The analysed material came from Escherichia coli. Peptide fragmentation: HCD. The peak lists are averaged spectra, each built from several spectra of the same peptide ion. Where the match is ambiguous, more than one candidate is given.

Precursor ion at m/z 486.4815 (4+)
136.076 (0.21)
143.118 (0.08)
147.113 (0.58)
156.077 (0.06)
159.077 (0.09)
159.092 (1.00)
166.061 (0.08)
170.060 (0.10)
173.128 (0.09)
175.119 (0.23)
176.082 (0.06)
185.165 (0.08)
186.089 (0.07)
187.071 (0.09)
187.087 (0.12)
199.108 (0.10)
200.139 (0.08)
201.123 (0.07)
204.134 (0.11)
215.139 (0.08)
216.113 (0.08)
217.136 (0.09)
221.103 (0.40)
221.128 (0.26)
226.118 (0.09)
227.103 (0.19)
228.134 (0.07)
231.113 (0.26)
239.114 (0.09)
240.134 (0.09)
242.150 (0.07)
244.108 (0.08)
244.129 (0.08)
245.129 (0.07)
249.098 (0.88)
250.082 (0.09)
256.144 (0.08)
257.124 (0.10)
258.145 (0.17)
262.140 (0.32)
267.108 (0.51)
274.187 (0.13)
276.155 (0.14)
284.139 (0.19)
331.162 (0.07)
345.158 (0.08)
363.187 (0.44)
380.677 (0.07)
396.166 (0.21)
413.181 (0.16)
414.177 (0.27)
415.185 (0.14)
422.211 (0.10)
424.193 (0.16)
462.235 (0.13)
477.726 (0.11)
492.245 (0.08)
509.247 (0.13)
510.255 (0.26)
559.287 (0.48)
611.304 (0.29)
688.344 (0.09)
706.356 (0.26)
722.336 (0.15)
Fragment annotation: 147.11 y1 | 262.14 y2 | 363.19 y3 | 510.26 y4 | 611.30 y5 | 257.12 b3 | 345.16 b7^2 | 380.68 b8^2 | 424.19 b9^2 | 509.25 b11^2 | 244.13 y2-H2O | 492.25 y4-H2O | 722.34 y6-H2O | 239.11 b3-H2O | 415.19 b9-H2O^2 | 240.13 int(SLG-H2O) | 258.15 int(SLG) | 159.09 Imm-W
Leading candidate: AGQAHSHASLGWETFTDK - 0.99
Elemental formula: C85H123N25O28 | Explained intensity: 37% | Organism: Escherichia coli | Residues the ladder does not order: A1-Q3, A4-H7, L10-G11, W12-E13